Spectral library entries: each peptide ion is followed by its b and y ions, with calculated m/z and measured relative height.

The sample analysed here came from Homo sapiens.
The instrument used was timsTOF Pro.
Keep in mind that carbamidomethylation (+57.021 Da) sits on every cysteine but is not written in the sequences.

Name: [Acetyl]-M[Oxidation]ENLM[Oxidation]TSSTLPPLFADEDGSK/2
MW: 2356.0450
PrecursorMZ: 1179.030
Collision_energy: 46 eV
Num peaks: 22
319.10 473 b2
406.19 276 y4
433.14 330 b3
535.24 446 y5
546.22 590 b4
650.26 457 y6
693.26 999 b5
721.30 484 y7
794.31 446 b6
868.37 521 y8
881.34 372 b7
968.37 383 b8
981.45 69 y9
1069.42 234 b9
1078.51 430 y10
1175.56 723 y11
1182.50 106 b10
1288.64 186 y12
1389.69 186 y13
1476.72 112 y14
1563.75 149 y15
1664.80 106 y16

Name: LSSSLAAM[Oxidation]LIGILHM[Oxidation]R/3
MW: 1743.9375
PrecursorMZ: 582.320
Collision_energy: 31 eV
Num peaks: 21
322.15 460 y2
428.25 368 y7^2
459.21 473 y3
484.79 72 y8^2
558.31 460 y9^2
559.31 414 b6
572.30 315 y4
593.83 743 y10^2
629.34 999 y11^2
630.35 197 b7
685.38 342 y5
729.40 342 y13^2
742.40 789 y6
772.92 644 y14^2
777.38 565 b8
816.43 480 y15^2
855.49 138 y7
890.47 191 b9
968.57 368 y8
1115.61 388 y9
1186.64 191 y10

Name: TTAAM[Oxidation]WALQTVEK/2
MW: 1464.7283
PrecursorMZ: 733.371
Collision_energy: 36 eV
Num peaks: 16
274.14 550 b3
276.16 272 y2
345.18 431 b4
375.22 627 y3
476.27 473 y4
492.21 538 b5
604.33 579 y5
678.29 242 b6
717.41 999 y6
749.33 502 b7
788.45 715 y7
862.41 154 b8
974.53 508 y8
1121.57 65 y9
1192.60 296 y10
1263.64 142 y11